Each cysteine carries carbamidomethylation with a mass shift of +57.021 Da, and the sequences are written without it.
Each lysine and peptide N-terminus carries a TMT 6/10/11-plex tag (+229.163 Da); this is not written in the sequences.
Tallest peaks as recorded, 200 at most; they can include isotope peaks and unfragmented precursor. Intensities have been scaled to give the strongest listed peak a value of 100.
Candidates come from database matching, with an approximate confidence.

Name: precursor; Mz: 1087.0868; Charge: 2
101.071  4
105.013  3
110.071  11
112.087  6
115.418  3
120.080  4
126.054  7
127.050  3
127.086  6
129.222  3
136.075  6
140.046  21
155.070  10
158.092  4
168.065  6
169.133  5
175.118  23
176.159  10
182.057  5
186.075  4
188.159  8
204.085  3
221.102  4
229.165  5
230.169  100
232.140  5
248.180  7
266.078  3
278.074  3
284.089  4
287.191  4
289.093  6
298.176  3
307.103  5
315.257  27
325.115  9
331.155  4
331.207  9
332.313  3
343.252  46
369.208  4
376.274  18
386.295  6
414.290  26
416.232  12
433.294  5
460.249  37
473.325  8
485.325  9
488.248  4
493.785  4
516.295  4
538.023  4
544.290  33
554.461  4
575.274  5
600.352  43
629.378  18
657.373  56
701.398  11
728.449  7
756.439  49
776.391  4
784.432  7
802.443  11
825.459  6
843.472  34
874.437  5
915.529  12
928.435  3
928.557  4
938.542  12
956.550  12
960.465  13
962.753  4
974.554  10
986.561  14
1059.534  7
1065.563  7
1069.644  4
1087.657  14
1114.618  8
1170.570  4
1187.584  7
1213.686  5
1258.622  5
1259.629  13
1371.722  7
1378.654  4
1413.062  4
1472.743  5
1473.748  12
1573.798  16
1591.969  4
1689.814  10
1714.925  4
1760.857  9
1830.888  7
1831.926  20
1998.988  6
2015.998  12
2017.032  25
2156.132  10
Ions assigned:
  101.07 immonium Q
  112.09 immonium R-NH3
  158.09 y(1)-NH3
  175.12 y(1)
  230.17 cleaved tag
  232.14 y(2)
  315.26 a(1)
  331.21 y(3)
  343.25 b(1)
  386.30 a(2)
  414.29 b(2)
  460.25 y(4)
  485.33 b(3)
  575.27 y(5)
  600.35 b(4)
  701.40 b(5)
  784.43 b(6)-H2O
  802.44 b(6)
  915.53 b(7)
  960.47 y(9)
  986.56 b(8)
  1059.53 y(10)
  1114.62 b(9)
  1170.57 y(11)-NH3
  1187.58 y(11)
  1213.69 b(10)
  1258.62 y(12)
  1371.72 y(13)
  1472.74 y(14)
  1573.80 y(15)
  1830.89 y(18)
Assignment: IAADTTLAQVSANIDQ[Deamidated]VGR
Confidence: confident, 99%
Runners-up: none found
Molecular formula: C89[13C]4H158N25[15N]O33 | Precursor mass error: +0.1 ppm | Explained intensity: 43% | Cleavages seen: 15 of 18 | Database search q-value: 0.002 | From protein: Uncharacterized protein (NEMVEDRAFT_v1g105798, A7S5Z1) | Location: 24-42 | Measured neutral mass: 2172.159 Da

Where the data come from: The biological source of the sample is Nematostella vectensis. The protein sample was treated with trypsin for digestion. The measurements were made on Q Exactive.